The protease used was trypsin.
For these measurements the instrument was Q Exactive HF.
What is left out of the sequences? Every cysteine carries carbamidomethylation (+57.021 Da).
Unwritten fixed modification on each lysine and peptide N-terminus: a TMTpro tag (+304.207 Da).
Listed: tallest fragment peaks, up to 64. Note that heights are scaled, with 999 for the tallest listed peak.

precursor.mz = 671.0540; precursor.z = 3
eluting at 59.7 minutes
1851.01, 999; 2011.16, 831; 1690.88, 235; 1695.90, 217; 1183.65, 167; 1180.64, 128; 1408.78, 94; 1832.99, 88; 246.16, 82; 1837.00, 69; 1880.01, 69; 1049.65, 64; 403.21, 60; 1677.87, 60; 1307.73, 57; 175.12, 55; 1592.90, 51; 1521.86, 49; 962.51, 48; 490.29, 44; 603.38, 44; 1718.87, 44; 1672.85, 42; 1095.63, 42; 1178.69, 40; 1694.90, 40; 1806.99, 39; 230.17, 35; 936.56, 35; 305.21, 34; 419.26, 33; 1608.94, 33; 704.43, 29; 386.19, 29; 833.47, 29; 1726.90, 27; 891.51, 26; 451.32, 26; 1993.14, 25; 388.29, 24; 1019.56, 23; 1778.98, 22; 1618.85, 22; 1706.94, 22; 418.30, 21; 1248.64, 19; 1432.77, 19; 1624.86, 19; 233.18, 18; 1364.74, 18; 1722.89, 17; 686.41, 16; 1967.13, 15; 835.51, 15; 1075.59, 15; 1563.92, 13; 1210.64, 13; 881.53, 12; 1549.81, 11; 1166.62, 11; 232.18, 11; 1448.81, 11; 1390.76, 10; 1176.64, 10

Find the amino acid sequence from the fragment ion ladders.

Precursor at m/z 671.0540 and 3+, hence neutral mass 2010.140 Da.

The y ladder begins at 19.018 (water plus a proton) and is read from the C-terminus:
y1 175.12: +156.10 = R
y3 403.21: +228.09 = a gap (could be M + P, or N + N, in either order)
y4 835.51: +432.30 = K(+304.21)
y5 936.56: +101.05 = T
y6 1049.65: +113.09 = L/I
y7 1178.69: +129.04 = E
y8 1307.73: +129.04 = E
y9 1408.78: +101.05 = T
y10 1521.86: +113.08 = L/I
y11 1592.90: +71.04 = A
Whole peptide (MH+) minus the last y ion: 418.25 = N with the terminal +304.21

Reading the b ions from the N-terminus, with a proton (1.007) as the start:
b1 419.26: +418.25 = N with the terminal +304.21
b2 490.29: +71.03 = A
b3 603.38: +113.09 = L/I
b4 704.43: +101.05 = T
b5 833.47: +129.04 = E
b6 962.51: +129.04 = E
b7 1075.59: +113.08 = L/I
b8 1176.64: +101.05 = T
b9 1608.94: +432.30 = K(+304.21)
MH+ less water exceeds the last b ion by 384.20, corresponding to an unread stretch

Sequence with mass gaps: NALTEELTK{228.09}R. Mass does not tell L from I, so L stands for either.

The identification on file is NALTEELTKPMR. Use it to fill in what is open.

228.09: PM, 228.093 by calculation
Whole peptide: calculated 2010.143 Da, measured 2010.140.

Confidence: near certain
Peak annotations: y1 at 175.12 | cleaved tag at 305.21 | y3-NH3 at 386.19 | y3 at 403.21 | b1 at 419.26 | b2 at 490.29 | b3 at 603.38 | b4-H2O at 686.41 | b4 at 704.43 | b5 at 833.47 | y4 at 835.51 | y5 at 936.56 | b6 at 962.51 | y6 at 1049.65 | b7 at 1075.59 | b8 at 1176.64 | y7 at 1178.69 | y8 at 1307.73 | y9-H2O at 1390.76 | y9 at 1408.78 | y10 at 1521.86 | y11 at 1592.90 | b9 at 1608.94 | prec at 2011.16